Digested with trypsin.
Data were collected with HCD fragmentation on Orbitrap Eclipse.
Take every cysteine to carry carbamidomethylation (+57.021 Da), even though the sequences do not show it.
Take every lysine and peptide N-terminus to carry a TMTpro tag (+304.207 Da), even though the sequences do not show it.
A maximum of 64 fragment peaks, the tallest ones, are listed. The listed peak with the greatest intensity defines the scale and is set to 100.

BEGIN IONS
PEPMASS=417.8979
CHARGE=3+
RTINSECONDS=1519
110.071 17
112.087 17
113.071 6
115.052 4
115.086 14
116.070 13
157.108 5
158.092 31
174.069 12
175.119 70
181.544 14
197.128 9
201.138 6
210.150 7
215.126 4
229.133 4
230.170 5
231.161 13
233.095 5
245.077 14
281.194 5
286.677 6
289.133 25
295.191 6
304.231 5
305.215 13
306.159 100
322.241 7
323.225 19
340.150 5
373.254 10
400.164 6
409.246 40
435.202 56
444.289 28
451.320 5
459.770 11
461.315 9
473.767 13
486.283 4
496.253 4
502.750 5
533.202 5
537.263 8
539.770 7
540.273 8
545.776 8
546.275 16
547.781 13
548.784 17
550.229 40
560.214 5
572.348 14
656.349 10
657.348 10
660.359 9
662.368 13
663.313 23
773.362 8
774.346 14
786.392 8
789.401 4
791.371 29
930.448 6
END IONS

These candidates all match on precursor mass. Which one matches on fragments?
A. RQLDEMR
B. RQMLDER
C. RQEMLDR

Answer: A, RQLDEMR.

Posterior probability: 99%
Identified fragments: 112.087: R-NH3 immonium, 157.108: y1-H2O+, 158.092: y1-NH3+, 175.119: y1+, 231.161: b1++, 245.077: int. DE, 286.677: b2-NH3++, 289.133: y2-NH3+, 295.191: b2++, 305.215: whole tag, 306.159: y2+, 409.246: b4++, 435.202: y3+, 461.315: b1+, 473.767: b5++, 533.202: y4-NH3+, 550.229: y4+, 572.348: b2-NH3+, 663.313: y5+, 773.362: y6-H2O+, 774.346: y6-NH3+, 791.371: y6+